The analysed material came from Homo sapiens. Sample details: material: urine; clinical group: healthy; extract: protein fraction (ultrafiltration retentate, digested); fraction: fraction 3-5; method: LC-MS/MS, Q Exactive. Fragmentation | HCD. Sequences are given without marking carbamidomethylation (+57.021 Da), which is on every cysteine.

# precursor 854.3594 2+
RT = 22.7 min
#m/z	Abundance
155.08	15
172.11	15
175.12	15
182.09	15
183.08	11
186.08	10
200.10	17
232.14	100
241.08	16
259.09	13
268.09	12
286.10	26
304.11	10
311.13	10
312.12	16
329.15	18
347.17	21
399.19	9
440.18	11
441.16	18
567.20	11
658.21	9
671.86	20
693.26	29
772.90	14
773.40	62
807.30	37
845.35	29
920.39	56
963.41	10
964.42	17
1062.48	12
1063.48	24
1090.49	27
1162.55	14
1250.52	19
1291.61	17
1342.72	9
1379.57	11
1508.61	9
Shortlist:
1) QAEECGILNGCEN(+0.98)GR - confident, 99%
Modified residues: deamidation on N13; Molecular formula: C65H106N22O28S2; Matched intensity: 64%; Cleavages seen: 10 of 14; Stretches of unproven order: Q1-A2, G6-I7, G10-E12
Peak identities:
y(1): 175.12
y(2): 232.14
y(3): 347.17
y(6): 693.26
y(7): 807.30
y(8): 920.39
y(10): 1090.49
y(11): 1250.52
y(12): 1379.57
y(13): 1508.61
b(2): 200.10
b(3): 329.15
b(2)-H2O: 182.09
b(2)-NH3: 183.08
b(3)-H2O: 311.13
b(3)-NH3: 312.12
b(4)-H2O: 440.18
b(4)-NH3: 441.16
b(6)-NH3: 658.21
a(2): 172.11
prec-H2O++: 845.35
int(EE-H2O): 241.08
int(EE): 259.09